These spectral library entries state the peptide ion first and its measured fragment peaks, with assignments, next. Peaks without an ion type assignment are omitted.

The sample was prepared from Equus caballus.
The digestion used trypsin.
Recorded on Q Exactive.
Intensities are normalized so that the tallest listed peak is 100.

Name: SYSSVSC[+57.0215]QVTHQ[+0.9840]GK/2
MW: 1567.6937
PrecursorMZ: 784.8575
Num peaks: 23
133.043 6 Imm-C(cam)
136.076 19 Imm-Y
147.113 5 y1
187.108 5 y2-NH3
204.135 9 y2
223.108 100 a2
239.114 6 int(TH)
251.103 33 b2
267.109 7 int(HQ[+0.9840])
315.166 13 y3-H2O
320.124 11 b3-H2O
333.177 8 y3
338.135 7 b3
368.157 5 int(THQ[+0.9840])
407.156 12 b4-H2O
470.236 15 y4
571.285 16 y5
670.354 7 y6
781.382 4 y7-NH3
958.442 7 y8
1045.476 22 y9
1231.571 5 y11
1318.609 7 y12
Match confidence: 0.99